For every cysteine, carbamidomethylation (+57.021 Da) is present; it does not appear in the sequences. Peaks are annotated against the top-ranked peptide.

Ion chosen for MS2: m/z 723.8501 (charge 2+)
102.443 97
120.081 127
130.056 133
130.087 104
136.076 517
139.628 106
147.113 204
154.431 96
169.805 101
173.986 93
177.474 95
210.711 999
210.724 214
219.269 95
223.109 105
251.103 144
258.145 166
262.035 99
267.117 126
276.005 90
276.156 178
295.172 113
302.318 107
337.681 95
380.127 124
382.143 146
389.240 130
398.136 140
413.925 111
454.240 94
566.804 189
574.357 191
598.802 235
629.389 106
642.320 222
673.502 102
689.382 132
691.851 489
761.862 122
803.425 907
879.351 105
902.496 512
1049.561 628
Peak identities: y1 +K 147.113 | y2 +E 276.156 | y3 +I 389.240 | y5 +GK 574.357 | y6 +D 689.382 | y7 +N 803.425 | y8 +V 902.496 | y9 +F 1049.561 | y10++ +M[Oxidation] 598.802 | y11++ +S 642.320 | b2 +YS 251.103 | b3 +M[Oxidation] 398.136 | y1-NH3 130.087 | y2-H2O 258.145 | y10-CH4SO++ 566.804 | b3-H2O 380.127 | a2 223.109 | p-CH4SO++ 691.851 | int(SM[Oxidation]F) 382.143 | Imm-F 120.081 | Imm-Y 136.076
Sequence: YSM[Oxidation]FVNDGKIEK
Assignment confidence: confident, 99%
Calculated mass: 1445.6861 Da
Error: -0.3 ppm
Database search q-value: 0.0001
Organism: Synechocystis sp.
Neutral mass: 1445.686 Da
Order taken from the database: G8-K9

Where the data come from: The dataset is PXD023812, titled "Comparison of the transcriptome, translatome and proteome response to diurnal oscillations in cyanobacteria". Species: Synechocystis sp. PCC 6803 substr. GT-I. Conditions of this sample: strain: PCC 6803 substrain GT-I; material: cells; medium: BG-11; setting: turbidostat photobioreactor, artificial day-night light regime, 7% CO2. The digesting enzyme was trypsin. Acquired on Q Exactive HF with HCD.